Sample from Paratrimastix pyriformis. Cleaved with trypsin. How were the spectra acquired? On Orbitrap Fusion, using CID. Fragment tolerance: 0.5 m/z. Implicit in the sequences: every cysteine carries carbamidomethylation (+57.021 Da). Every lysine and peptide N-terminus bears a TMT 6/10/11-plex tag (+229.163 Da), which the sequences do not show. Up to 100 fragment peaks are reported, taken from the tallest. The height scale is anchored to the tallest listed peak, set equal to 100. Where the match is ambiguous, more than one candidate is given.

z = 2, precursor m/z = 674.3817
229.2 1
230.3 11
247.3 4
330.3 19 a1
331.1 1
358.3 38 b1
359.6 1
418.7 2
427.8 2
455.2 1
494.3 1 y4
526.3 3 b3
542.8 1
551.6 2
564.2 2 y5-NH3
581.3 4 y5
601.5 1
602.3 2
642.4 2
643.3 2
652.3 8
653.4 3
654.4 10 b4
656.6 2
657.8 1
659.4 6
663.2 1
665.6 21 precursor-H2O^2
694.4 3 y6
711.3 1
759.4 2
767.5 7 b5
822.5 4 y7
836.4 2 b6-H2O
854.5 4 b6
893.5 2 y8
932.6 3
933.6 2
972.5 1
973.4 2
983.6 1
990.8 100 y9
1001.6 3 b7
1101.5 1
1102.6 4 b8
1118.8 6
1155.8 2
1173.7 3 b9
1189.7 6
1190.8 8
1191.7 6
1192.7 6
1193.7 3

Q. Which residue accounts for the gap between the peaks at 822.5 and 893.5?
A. That is a gap of 71.0, so it matches alanine (A) (residue mass 71.0).

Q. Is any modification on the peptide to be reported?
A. The answer is no.

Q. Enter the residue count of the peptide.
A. The peptide has 10 residues.

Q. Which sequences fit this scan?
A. QPAQISFTAR - high

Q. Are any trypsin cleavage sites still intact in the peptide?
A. None were missed.

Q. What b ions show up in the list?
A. b1, b3, b4, b5, b6, b7, b8 and b9.

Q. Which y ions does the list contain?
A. y4, y5, y6, y7, y8 and y9.